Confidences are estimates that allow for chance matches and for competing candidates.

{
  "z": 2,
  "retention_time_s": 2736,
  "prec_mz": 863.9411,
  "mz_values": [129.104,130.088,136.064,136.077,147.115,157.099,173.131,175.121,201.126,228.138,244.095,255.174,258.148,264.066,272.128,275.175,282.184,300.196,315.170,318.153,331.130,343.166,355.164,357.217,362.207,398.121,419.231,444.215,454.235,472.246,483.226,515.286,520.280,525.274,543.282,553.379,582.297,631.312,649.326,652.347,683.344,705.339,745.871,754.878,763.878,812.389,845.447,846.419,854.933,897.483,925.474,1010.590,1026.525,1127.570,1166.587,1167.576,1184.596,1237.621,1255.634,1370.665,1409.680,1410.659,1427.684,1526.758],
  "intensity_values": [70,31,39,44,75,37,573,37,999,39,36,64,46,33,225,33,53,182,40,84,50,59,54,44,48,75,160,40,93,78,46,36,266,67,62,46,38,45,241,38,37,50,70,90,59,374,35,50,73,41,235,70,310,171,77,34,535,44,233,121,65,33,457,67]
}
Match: SLVGDAGTTLYETGSQK (confidence 0.99)
Molecular formula: C73H119N19O29; Monoisotopic mass: 1725.8421 Da; Organism: Carnobacterium divergens
Peak annotations: 129.10 is y1-H2O; 130.09 is y1-NH3; 136.08 is Y immonium; 147.12 is y1; 157.10 is internal-VG; 173.13 is a2; 201.13 is b2; 244.10 is internal-GDA; 258.15 is y2-NH3; 272.13 is internal-VGD; 275.18 is y2; 282.18 is b3-H2O; 300.20 is b3; 343.17 is internal-VGDA; 357.22 is b4; 362.21 is y3; 419.23 is y4; 454.24 is b5-H2O; 472.25 is b5; 515.29 is a6; 520.28 is y5; 525.27 is b6-H2O; 543.28 is b6; 582.30 is b7-H2O; 631.31 is y6-H2O; 649.33 is y6; 683.34 is b8-H2O; 705.34 is y14-H2O^2; 754.88 is y15-H2O^2; 763.88 is y15^2; 812.39 is y7; 854.93 is parent-H2O^2; 897.48 is b10-H2O; 925.47 is y8; 1026.53 is y9; 1127.57 is y10; 1166.59 is y11-H2O; 1167.58 is y11-NH3; 1184.60 is y11; 1237.62 is y12-H2O; 1255.63 is y12; 1370.67 is y13; 1409.68 is y14-H2O; 1410.66 is y14-NH3; 1427.68 is y14; 1526.76 is y15

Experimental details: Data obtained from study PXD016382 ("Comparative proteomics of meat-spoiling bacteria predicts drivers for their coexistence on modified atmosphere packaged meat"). Conditions of this sample: material: bacterial cells; medium: meat simulation medium; time: exponential growth phase. The digestion used trypsin. Tandem mass spectra were obtained on Q Exactive HF-X by means of HCD fragmentation.